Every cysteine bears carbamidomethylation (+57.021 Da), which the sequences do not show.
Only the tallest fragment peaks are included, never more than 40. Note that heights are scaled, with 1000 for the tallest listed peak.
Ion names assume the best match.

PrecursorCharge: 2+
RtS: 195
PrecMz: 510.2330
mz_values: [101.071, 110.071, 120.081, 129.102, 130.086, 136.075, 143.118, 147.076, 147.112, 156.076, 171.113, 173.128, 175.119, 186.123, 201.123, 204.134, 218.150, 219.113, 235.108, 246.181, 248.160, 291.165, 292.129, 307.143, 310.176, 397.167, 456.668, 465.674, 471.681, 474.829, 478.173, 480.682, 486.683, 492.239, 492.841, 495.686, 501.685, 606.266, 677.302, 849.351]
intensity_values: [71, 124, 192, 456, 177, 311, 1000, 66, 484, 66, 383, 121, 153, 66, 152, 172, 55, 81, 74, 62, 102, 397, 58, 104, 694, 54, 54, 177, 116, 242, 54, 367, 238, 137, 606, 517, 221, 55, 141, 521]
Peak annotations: 129.102 = y1-H2O | 130.086 = y1-NH3 | 143.118 = a2 | 147.112 = y1 | 171.113 = b2 | 307.143 = y2 | 606.266 = y5 | 677.302 = y6 | 849.351 = y8
Peptide matches:
1. AVGDANNACK: 99%
Modifications: only the fixed ones | Formula: C39H66N14O16S | Calculated mass: 1018.4502 Da | Error: +1.2 ppm | Share of listed intensity explained: 36% | Peptide ends: one end was not made by the enzyme | Residues the ladder does not order: A1-V2, G3-D4, N6-A8

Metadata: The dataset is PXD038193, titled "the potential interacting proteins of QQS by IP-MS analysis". Sample origin: Arabidopsis thaliana. Peptides were generated by digestion with trypsin. Instrument and fragmentation method: LTQ, HCD.